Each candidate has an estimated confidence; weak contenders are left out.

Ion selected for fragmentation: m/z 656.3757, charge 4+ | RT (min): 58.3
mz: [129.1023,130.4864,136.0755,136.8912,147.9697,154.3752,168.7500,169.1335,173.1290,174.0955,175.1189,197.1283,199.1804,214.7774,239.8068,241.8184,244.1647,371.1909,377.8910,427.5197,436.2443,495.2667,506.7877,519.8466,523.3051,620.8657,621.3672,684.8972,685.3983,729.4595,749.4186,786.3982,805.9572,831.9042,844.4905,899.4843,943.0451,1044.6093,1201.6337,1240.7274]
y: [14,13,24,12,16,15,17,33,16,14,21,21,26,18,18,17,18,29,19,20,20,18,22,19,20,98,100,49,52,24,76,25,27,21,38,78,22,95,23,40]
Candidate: LLKDSVNELLEGAPVSLDIAELKR (strong, 90%)
Modified residues: none
Error: +3.7 ppm
Share of listed intensity explained: 66%
From protein: Zinc transporter ZitB (zitB, Q8X400)
Species: Escherichia coli
Neutral mass: 2621.474 Da
Peak assignments: 169.1335 (b3-18^2); 175.1189 (y1); 197.1283 (int PV); 199.1804 (a2); 371.1909 (int LEGA); 506.7877 (b9^2); 620.8657 (y11^2); 621.3672 (y11^2+i); 684.8972 (y13^2); 685.3983 (y13^2+i); 729.4595 (y6); 749.4186 (y14^2); 805.9572 (y15^2); 844.4905 (y7); 899.4843 (b8); 1044.6093 (y9); 1240.7274 (y11)

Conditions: This sample is of Escherichia coli origin. Escherichia coli K12 cells were grown with the photo-reactive amino acid photo-leucine and UV crosslinked in vivo; the membrane fraction was digested and crosslinked peptides enriched by strong cation exchange and size-exclusion chromatography. The crosslinks serve as distance restraints for AlphaLink, a modified AlphaFold2 that integrates experimental contacts into structure prediction. Recorded for this sample: run type: fraction series; strain: K12; material: cells; treatment: photo-leucine labelling and in-cell UV crosslinking; dose: 0.75 mM photo-leucine; time: 22 h growth; medium: M9 minimal medium with 0.2% glucose; extract: membrane fraction, crosslinked peptides enriched by SCX and SEC; fraction: SCX18_SEC6. For digestion, trypsin was used. Spectrometer: Orbitrap Fusion Lumos.